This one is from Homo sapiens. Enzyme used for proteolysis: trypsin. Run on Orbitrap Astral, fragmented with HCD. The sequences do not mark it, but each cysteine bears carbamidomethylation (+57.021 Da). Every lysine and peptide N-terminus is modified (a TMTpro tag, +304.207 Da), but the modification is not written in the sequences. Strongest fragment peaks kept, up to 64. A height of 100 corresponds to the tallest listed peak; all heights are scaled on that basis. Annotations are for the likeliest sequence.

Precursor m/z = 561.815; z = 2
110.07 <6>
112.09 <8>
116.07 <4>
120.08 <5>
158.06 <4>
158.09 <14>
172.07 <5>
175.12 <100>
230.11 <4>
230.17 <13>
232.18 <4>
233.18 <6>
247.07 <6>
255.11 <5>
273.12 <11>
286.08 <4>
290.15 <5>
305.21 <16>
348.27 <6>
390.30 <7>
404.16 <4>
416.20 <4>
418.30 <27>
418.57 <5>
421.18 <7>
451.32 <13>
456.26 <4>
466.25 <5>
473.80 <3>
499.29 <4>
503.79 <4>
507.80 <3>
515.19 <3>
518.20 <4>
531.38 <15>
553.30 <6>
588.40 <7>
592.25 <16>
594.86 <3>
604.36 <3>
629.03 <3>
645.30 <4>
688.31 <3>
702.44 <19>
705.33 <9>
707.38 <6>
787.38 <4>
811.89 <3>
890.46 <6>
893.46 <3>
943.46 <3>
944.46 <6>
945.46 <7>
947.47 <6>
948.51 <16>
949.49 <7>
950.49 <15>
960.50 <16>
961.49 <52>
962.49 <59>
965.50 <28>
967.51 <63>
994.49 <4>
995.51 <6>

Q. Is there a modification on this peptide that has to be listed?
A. No, none to report.

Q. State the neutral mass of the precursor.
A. 1121.615 Da [(m/z − 1.00728) × 2].

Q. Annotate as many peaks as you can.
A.
175.12,y1
290.15,y2
421.18,y3
592.25,y5
705.33,y6
418.30,b1
531.38,b2
588.40,b3
702.44,b4
948.51,b6
158.09,y1-NH3
273.12,y2-NH3
404.16,y3-NH3
518.20,y4-NH3
688.31,y6-NH3
390.30,a1
553.30,p-NH3²⁺
416.20,int(IGNM)
112.09,imm R-NH3
305.21,intact tag

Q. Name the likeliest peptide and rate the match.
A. LIGNMDR (99%)

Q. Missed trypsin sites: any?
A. Missed cleavages: none.

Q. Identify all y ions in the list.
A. y1, y2, y3, y5 and y6.

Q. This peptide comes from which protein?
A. Pseudokinase FAM20A (FAM20A, Q96MK3), residues 405 to 411; the same sequence is also encoded elsewhere (other genes: 1).